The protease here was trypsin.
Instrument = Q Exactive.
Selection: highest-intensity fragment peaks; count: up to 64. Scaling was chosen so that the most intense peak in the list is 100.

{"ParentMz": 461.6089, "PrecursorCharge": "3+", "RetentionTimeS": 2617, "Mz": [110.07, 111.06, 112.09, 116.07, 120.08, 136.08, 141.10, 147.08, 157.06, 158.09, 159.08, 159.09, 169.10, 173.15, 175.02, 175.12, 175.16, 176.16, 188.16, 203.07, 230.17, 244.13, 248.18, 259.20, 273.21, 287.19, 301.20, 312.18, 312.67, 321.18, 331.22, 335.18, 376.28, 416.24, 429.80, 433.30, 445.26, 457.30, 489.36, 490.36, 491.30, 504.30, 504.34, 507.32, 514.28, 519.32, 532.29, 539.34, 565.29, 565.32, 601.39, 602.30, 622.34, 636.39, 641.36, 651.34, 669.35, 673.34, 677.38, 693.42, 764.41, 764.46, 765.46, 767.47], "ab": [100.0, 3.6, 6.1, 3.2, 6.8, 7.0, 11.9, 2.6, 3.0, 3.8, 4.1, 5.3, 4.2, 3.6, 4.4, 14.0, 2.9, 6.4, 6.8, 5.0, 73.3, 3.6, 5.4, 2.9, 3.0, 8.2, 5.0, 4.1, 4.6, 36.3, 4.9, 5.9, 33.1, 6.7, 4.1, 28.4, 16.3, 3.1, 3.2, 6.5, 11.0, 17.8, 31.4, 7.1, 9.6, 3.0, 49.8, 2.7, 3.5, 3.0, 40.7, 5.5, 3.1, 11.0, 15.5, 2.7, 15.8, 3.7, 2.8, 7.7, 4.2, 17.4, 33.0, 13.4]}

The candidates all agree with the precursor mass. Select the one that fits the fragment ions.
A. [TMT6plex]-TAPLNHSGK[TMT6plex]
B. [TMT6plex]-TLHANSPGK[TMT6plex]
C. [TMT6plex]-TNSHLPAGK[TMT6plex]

The answer is [TMT6plex]-TNSHLPAGK[TMT6plex], option C. Tally of matched b and y ions: 3 for A, 3 for B and 10 for C.

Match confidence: secure, 99%
Peak annotations:
m/z 376.28: y1
m/z 433.30: y2
m/z 504.34: y3
m/z 601.39: y4
m/z 301.20: y4^2
m/z 331.22: b1
m/z 445.26: b2
m/z 532.29: b3
m/z 669.35: b4
m/z 335.18: b4^2
m/z 514.28: b3-H2O
m/z 651.34: b4-H2O
m/z 504.30: a3
m/z 641.36: a4
m/z 141.10: int(PA-CO)
m/z 169.10: int(PA)
m/z 110.07: imm H
m/z 230.17: whole tag